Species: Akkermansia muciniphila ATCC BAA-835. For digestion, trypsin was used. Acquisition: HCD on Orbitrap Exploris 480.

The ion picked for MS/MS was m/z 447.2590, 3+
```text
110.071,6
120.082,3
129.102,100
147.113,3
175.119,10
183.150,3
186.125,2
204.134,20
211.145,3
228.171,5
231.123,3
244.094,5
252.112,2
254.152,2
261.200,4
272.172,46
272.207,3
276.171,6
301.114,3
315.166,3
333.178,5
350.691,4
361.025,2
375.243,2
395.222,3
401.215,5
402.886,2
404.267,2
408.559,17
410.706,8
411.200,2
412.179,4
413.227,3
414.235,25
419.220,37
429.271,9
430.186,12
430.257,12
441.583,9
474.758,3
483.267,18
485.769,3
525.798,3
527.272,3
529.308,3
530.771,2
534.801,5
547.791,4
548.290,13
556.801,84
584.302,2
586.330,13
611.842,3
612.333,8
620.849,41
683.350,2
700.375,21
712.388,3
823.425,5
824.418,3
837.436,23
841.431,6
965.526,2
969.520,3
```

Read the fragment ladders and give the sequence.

Neutral mass 1338.755 Da (precursor m/z 447.2590, 3+).

y-ion series, C-terminus onward, starting at 19.018 (water plus a proton):
y1 175.119: +156.101 = R
y2 272.172: +97.053 = P
y3 401.215: +129.043 = E
y4 529.308: +128.093 = K
y5 586.330: +57.022 = G
y6 700.375: +114.045 = N
y7 837.436: +137.061 = H
y8 965.526: +128.090 = K
Interval from the last y ion to the full peptide (MH+): 374.24 = a gap of unknown composition

Take a proton (1.007) as the start and read the b series from the N-terminus:
b2 228.171: +227.164 = a gap that may be K + V (this step gives no order)
b3 375.243: +147.072 = F

From these steps alone: [227.164 Da]FKHNGKEPR.

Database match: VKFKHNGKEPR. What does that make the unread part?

VK accounts for the 227.164 gap (calc. 227.163).
Its calculated mass is 1338.752 Da, and the precursor gives 1338.755.

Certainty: 99%
Fragment ions: 110.07 = imm(H), 120.08 = imm(F), 175.12 = y1, 186.13 = internal GK, 211.15 = b2-17, 228.17 = b2, 272.17 = y2, 276.17 = internal KF, 315.17 = internal GKE, 350.69 = y6^2, 375.24 = b3, 401.22 = y3, 404.27 = internal KFK, 410.71 = y7-17^2, 413.23 = internal FKH, 414.24 = y10^3, 419.22 = y7^2, 441.58 = precursor-17^3, 474.76 = y8-17^2, 483.27 = y8^2, 525.80 = b9-18^2, 527.27 = internal FKHN, 529.31 = y4, 534.80 = b9^2, 547.79 = y9-18^2, 548.29 = y9-17^2, 556.80 = y9^2, 586.33 = y5, 611.84 = y10-18^2, 612.33 = y10-17^2, 620.85 = y10^2, 683.35 = y6-17, 700.38 = y6, 837.44 = y7, 965.53 = y8